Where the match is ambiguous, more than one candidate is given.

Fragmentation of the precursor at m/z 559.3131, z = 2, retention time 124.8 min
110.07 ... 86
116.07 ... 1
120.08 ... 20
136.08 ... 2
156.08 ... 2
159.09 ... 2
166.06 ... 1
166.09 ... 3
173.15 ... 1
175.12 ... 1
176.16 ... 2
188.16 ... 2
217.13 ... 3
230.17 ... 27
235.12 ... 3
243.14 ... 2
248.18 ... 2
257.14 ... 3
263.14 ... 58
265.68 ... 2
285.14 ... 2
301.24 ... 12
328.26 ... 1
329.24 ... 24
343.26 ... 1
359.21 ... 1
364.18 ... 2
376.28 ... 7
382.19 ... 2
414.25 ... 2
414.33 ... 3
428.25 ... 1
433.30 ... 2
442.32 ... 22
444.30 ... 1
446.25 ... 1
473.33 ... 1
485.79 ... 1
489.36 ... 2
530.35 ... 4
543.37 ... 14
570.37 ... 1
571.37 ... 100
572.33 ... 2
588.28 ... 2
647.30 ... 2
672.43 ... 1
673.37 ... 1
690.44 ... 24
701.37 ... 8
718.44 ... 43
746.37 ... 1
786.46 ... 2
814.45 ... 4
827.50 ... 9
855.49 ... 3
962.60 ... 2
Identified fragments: 110.07 [Imm-H], 120.08 [Imm-F], 166.09 [y1], 230.17 [cleaved tag], 235.12 [internal-HP], 243.14 [internal-LE], 257.14 [internal-FH-CO], 263.14 [y2], 285.14 [internal-FH], 301.24 [a1], 329.24 [b1], 382.19 [y3-H2O], 414.33 [a2], 428.25 [b5++], 442.32 [b2], 543.37 [a3], 571.37 [b3], 690.44 [a4], 718.44 [b4], 827.50 [a5], 855.49 [b5]
Match: (tmt)-VLEFHPF - 95%
Molecular formula: C53[13C]4H81N10[15N]O12 | Calculated mass: 1116.6171 Da | Mass error: -4.8 ppm | Explained intensity: 86% | Cleavages seen: 6 of 6 | Neutral mass: 1116.612 Da | Cleavage: one end was not made by the enzyme | Order not fixed by the main ion series: none

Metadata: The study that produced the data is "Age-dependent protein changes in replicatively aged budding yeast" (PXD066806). Taxonomy: Saccharomyces cerevisiae. Sample conditions: strain: BY4743 (diploid); material: isolated nuclei. Digestion was done with trypsin. Which instrument? Q Exactive.